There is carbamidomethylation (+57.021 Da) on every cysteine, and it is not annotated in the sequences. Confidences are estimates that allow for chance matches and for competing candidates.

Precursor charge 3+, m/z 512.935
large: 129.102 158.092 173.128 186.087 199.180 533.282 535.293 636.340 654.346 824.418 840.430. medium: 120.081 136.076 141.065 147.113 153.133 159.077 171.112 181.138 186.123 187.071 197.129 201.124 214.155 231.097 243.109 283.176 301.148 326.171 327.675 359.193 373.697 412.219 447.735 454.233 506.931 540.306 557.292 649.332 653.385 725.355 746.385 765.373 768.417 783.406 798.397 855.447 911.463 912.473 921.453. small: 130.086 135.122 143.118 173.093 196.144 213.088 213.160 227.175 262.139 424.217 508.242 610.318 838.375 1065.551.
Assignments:
ion	m/z
y1 +K	147.11
y2 +D	262.14
y3 +P	359.19
y5 +PT	557.29
y6 +P	654.35
y6++	327.68
y10	1065.55
y10++	533.28
y1-H2O	129.10
y1-NH3	130.09
y6-H2O	636.34
y7-H2O	765.37
y8-NH3++	447.74
b3-NH3	326.17
b4-H2O	454.23
a2	214.16
parent-H2O+++	506.93
internal-PGK	283.18
internal-EPGK	412.22
internal-PPTPD	508.24
Best hit: QLTEPGKEPPTPDK (strong, 90%)
Share of listed intensity explained: 30%
Backbone bonds with an ion: 6 of 13
From protein: Protein ERGIC-53 (LMAN1, P49257)
Residues whose order the peaks leave open: Q1-E4, P5-E8, P10-T11

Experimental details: The sample material stems from Homo sapiens. Recorded for this sample: strain: HCA2-hTert; material: primary fibroblasts; genotype: ATG7 knockout; treatment: heavy SILAC labeling (13C6 Arg, 13C6 Lys); time: 2 days of labeling; medium: SILAC MEM with 15% dialyzed FBS; setting: confluent quiescent culture. Fragmentation mode: HCD.